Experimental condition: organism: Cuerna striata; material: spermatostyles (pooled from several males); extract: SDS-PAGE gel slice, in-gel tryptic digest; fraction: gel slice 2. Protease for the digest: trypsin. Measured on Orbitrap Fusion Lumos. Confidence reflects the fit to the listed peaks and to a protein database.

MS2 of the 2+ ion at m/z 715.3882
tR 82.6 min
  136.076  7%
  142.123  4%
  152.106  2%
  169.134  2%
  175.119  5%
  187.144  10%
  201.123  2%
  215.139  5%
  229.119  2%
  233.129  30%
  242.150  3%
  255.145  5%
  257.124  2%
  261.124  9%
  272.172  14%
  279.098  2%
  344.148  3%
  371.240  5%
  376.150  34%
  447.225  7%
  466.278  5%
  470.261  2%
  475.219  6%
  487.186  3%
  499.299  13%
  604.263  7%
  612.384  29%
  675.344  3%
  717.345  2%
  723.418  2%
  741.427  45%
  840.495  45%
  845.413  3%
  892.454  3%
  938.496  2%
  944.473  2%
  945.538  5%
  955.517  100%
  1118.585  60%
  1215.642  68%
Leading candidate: LTPYDVEIQVPR
Est. probability: 0.99
Mods: none; Calculated monoisotopic mass: 1428.7613 Da; Mass error: +0.4 ppm; Bond coverage: 10 of 11; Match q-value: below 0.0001; Protein match: Uncharacterized protein (g.40604, A0A1B6EW10); Precursor neutral mass: 1428.762 Da; Stretches of unproven order: L1-T2
Peak identities: 136.08 is imm(Y); 175.12 is y1; 187.14 is a2; 201.12 is int VE-CO; 215.14 is b2; 229.12 is int VE; 233.13 is int PY-CO; 242.15 is int IQ; 255.15 is y2-NH3; 261.12 is int PY; 272.17 is y2; 279.10 is int YD; 344.15 is int DVE; 371.24 is y3; 376.15 is int PYD; 470.26 is int VEIQ; 475.22 is int PYDV; 499.30 is y4; 604.26 is int PYDVE; 612.38 is y5; 717.35 is int PYDVEI; 723.42 is y6-H2O; 741.43 is y6; 840.50 is y7; 938.50 is y8-NH3; 955.52 is y8; 1118.59 is y9; 1215.64 is y10